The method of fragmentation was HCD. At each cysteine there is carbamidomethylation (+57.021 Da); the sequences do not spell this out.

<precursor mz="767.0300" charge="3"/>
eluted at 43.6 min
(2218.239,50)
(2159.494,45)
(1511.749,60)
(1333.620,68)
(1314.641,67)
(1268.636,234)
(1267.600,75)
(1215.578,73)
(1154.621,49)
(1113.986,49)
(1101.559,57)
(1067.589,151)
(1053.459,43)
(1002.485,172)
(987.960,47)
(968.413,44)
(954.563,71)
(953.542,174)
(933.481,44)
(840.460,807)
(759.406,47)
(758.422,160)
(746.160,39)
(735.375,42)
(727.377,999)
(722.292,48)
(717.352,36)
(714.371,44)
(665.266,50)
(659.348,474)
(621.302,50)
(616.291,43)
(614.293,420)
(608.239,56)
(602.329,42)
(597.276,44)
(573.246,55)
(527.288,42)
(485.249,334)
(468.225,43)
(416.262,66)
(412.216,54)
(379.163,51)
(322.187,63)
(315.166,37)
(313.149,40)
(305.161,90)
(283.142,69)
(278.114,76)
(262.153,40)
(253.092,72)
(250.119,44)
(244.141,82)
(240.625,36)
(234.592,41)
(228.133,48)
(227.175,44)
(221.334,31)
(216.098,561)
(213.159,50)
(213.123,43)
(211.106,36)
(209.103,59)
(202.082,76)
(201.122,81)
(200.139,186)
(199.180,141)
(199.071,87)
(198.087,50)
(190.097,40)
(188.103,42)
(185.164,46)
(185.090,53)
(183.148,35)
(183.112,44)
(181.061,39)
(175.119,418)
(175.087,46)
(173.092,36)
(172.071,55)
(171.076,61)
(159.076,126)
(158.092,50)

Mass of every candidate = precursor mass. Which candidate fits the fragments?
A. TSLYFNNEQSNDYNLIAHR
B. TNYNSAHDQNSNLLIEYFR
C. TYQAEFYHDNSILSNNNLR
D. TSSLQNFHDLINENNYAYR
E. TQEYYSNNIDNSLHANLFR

B, that is, TNYNSAHDQNSNLLIEYFR. b and y ion matches: 1 for A, 12 for B, 2 for C, 1 for D and 2 for E.

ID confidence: near certain
Assignments:
- y5, 727.377
- y6, 840.460
- b2, 216.098
- y4, 614.293
- y1, 175.119
- y3, 485.249
- int(NL-CO), 200.139
- y7, 953.542
- y8, 1067.589
- int(LL-CO), 199.180
- int(SA), 159.076
- y2-NH3, 305.161
- b2-NH3, 199.071
- int(NS), 202.082
- int(NY), 278.114
- int(HD), 253.092
- y2, 322.187
- y12, 1511.749
- int(AH), 209.103
- b11-NH3^2+, 608.239
- y6-NH3^2+, 412.216
- b3, 379.163
- y1-NH3, 158.092
- b2-H2O, 198.087
- y9, 1154.621
- int(NL), 228.133
- int(NY-CO), 250.119
- int(LL), 227.175
- y3-NH3, 468.225
- a2, 188.103
- int(SNL), 315.166